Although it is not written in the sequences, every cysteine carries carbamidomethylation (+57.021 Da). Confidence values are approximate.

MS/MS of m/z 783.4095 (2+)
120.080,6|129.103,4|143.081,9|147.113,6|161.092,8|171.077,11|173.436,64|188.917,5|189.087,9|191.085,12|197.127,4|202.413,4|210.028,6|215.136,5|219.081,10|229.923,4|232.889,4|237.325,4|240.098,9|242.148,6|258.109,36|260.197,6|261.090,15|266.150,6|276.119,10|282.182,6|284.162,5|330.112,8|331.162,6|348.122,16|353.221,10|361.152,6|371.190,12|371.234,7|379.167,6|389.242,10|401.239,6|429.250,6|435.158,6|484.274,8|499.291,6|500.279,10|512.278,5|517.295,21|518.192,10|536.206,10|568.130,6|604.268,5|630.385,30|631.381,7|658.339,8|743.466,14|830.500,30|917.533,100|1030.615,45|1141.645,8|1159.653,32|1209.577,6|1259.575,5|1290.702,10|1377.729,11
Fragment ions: 129.103 y1-18; 147.113 y1; 161.092 a2; 171.077 b2-18; 189.087 b2; 191.085 internal-SM-28; 219.081 internal-SM; 242.148 internal-LQ; 258.109 b3-18; 260.197 y2; 261.090 internal-ME; 276.119 b3; 330.112 internal-SME-18; 348.122 internal-SME; 371.190 internal-LQE; 371.234 y3-18; 389.242 y3; 401.239 internal-ISSI; 435.158 internal-SSME; 484.274 internal-ILQE; 499.291 y4-18; 500.279 y4-17; 517.295 y4; 518.192 b5-18; 536.206 b5; 630.385 y5; 743.466 y6; 830.500 y7; 917.533 y8; 1030.615 y9; 1141.645 y10-18; 1159.653 y10; 1290.702 y11; 1377.729 y12
Top candidate: TSSMEISSILQELK
Match probability: 0.99
Next best: none in contention
PTMs: none | Formula: C66H116N16O25S | Precursor error: +1.7 ppm | Cleavages seen: 12 of 13 | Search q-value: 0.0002 | Source protein: Centrosomal protein of 170 kDa (Cep170, Q6A065) | Residues whose order the peaks leave open: T1-S2

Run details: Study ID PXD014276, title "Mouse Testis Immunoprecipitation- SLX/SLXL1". Derived from Mus musculus. Immunoprecipitation of SLX/SLXL1 from mouse testis lysate followed by mass spectrometry. Testes from wild type, Slx knockout, Slxl1 knockout and double knockout males were compared to identify interacting proteins. Testis lysate IP with SLX/SLXL1 antibody on protein A Dynabeads, on-bead trypsin digestion, C18 desalting, nano LC (C18 50 cm, 180 min gradient), Orbitrap Fusion, data-dependent CID. The sample: material: testis lysate; treatment: SLX/SLXL1 antibody immunoprecipitation. Protein cleavage by trypsin. Note that fragmentation was by HCD.